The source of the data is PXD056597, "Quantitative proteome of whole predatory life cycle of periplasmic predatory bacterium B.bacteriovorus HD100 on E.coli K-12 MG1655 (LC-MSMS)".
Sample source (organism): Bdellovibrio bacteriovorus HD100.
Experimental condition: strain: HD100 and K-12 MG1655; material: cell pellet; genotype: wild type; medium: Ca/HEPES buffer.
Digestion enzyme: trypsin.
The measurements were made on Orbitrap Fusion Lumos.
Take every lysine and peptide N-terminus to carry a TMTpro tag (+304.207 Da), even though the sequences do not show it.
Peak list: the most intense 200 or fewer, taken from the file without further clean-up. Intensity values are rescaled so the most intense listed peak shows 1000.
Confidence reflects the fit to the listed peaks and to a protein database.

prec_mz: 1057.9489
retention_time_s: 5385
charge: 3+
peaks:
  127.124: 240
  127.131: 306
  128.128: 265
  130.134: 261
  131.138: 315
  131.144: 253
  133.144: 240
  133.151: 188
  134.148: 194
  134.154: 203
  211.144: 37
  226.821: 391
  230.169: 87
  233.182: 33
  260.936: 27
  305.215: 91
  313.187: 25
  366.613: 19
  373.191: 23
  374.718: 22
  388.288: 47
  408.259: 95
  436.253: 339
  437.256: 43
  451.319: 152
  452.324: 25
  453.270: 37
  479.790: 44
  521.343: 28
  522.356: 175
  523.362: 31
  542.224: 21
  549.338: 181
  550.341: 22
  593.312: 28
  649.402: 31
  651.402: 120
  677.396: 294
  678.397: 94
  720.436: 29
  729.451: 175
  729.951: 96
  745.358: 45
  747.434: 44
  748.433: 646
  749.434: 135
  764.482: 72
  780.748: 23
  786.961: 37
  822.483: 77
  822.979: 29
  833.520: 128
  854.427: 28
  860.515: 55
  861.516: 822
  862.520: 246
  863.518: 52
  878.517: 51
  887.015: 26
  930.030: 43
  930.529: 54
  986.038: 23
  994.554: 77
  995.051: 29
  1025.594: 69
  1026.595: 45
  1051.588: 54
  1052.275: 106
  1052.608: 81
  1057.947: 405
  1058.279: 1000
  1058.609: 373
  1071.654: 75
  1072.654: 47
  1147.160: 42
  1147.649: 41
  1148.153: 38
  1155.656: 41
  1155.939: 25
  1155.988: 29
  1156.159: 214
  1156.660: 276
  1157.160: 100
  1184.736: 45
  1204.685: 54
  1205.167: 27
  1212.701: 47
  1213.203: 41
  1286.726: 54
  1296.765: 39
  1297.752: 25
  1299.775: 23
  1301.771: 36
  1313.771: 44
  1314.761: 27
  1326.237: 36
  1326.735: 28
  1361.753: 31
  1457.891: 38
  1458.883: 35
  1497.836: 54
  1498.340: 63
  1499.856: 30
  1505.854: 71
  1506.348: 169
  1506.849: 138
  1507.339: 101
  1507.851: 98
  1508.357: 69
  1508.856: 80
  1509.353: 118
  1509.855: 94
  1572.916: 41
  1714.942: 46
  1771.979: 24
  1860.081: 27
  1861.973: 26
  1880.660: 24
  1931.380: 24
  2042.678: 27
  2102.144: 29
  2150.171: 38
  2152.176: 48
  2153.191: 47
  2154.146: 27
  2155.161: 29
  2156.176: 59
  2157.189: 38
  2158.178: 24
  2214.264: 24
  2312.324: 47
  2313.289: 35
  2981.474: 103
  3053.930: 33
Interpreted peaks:
- 451.319: y1
- 522.356: y2
- 651.402: y3
- 764.482: y4
- 878.517: y5
- 1025.594: y6
- 1457.891: y7
- 729.451: y7²⁺
- 1572.916: y8
- 786.961: y8²⁺
- 822.483: y9²⁺
- 930.030: y12²⁺
- 994.554: y13²⁺
- 2214.264: y15
- 1156.159: y16²⁺
- 1212.701: y17²⁺
- 436.253: b1
- 549.338: b2
- 677.396: b3
- 748.433: b4
- 861.516: b5
- 1071.654: b7
- 1184.736: b8
- 1313.771: b9
- 1714.942: b14
- 1204.685: b17²⁺
- 860.515: y5-H2O
- 986.038: y13-NH3²⁺
- 1147.160: y16-H2O²⁺
- 408.259: a1
- 521.343: a2
- 649.402: a3
- 720.436: a4
- 833.520: a5
- 1052.275: parent-NH3³⁺
- 1057.947: parent³⁺
- 211.144: int(LP)
- 313.187: int(LQA)
- 453.270: int(PLIE)
- 305.215: tag ion
- 127.124: tag reporter
- 127.131: tag reporter
- 128.128: tag reporter
- 130.134: tag reporter
- 131.138: tag reporter
- 131.144: tag reporter
- 133.144: tag reporter
- 133.151: tag reporter
- 134.148: tag reporter
- 134.154: tag reporter
- 437.256: b1 iso1
- 452.324: y1 iso1
- 523.362: y2 iso1
- 550.341: b2 iso1
- 678.397: b3 iso1
- 729.951: y7²⁺ iso1
- 749.434: b4 iso1
- 822.979: y9²⁺ iso1
- 862.520: b5 iso1
- 863.518: b5 iso2
- 930.529: y12²⁺ iso1
- 995.051: y13²⁺ iso1
- 1026.595: y6 iso1
- 1052.608: parent-NH3³⁺ iso1
- 1058.279: parent³⁺ iso1
- 1058.609: parent³⁺ iso2
- 1072.654: b7 iso1
- 1156.660: y16²⁺ iso1
- 1157.160: y16²⁺ iso2
- 1213.203: y17²⁺ iso1
- 1458.883: y7 iso1
Interpretation: MLQALPLIESGAADKFNLEAK [very high]
Modified residues: only the fixed ones
Mass error: +1.7 ppm
Share of listed intensity explained: 76%
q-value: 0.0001
Protein match: Asparaginase (Bd2485, Q6MKB9)
Residues: 81-101
Taxon: Bdellovibrio bacteriovorus
Stretches of unproven order: S10-A12